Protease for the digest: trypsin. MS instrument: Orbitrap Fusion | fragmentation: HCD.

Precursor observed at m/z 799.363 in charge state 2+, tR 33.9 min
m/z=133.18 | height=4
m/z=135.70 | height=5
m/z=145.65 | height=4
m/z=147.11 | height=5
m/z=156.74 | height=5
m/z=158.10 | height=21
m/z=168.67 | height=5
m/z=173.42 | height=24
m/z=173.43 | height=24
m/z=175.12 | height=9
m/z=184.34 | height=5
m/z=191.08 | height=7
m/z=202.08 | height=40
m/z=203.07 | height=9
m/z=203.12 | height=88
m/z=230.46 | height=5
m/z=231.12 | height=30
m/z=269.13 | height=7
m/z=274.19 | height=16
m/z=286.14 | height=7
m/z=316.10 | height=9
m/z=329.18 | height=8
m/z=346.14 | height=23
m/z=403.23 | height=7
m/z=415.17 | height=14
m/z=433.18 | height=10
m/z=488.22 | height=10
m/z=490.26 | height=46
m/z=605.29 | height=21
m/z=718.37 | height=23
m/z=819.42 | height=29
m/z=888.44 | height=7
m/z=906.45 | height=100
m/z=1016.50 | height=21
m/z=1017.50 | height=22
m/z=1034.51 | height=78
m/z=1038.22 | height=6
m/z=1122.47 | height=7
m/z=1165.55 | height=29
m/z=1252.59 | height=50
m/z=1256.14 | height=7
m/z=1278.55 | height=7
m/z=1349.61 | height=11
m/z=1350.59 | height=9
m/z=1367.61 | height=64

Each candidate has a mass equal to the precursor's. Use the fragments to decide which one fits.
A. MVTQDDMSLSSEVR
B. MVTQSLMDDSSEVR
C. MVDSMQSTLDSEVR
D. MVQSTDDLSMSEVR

Option C: MVDSMQSTLDSEVR.

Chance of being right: 99%
Peak assignments: y8 (906.45) | a2 (203.12) | y9 (1034.51) | y12 (1367.61) | y11 (1252.59) | y4 (490.26) | b2 (231.12) | y10 (1165.55) | y7 (819.42) | y6 (718.37) | b3 (346.14) | y9-H2O (1016.50) | y5 (605.29) | y2 (274.19) | b4-H2O (415.17) | y12-H2O (1349.61) | b4 (433.18) | y12-NH3 (1350.59) | internal DS (203.07) | y1 (175.12) | y8-H2O (888.44) | y3 (403.23)